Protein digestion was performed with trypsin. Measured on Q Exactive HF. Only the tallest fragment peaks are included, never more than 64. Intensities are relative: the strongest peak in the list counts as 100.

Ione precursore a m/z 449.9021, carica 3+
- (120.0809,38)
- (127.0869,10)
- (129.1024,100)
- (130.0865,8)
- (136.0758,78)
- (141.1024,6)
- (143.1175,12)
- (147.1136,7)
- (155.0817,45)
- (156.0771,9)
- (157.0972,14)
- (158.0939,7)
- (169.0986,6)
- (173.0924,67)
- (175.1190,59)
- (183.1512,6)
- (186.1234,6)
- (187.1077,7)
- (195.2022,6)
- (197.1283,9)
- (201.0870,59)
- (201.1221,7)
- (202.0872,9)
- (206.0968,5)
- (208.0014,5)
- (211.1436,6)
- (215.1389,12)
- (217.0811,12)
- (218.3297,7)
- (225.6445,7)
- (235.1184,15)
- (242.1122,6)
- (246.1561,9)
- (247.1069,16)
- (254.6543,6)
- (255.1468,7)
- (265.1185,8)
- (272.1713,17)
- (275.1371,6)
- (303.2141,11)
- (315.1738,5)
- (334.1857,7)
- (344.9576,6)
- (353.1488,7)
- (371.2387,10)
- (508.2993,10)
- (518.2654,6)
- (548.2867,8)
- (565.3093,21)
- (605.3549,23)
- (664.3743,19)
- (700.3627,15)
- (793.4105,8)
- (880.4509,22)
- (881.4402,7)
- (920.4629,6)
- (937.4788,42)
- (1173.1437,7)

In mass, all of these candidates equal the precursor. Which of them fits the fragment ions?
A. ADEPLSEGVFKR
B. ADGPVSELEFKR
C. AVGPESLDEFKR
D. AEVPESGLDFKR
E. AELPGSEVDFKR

The answer is E. A count of matched b and y ions gives 3 for A, 3 for B, 3 for C, 5 for D and 8 for E.

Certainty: 0.99
Peak labels: {"Imm-F": 120.0809, "y1-NH3": 158.0939, "a2": 173.0924, "y1": 175.1190, "b2": 201.0870, "y3(2+)": 225.6445, "internal PGS": 242.1122, "y2": 303.2141, "y4-NH3": 548.2867, "y4": 565.3093, "y5": 664.3743, "y7": 880.4509, "y8": 937.4788}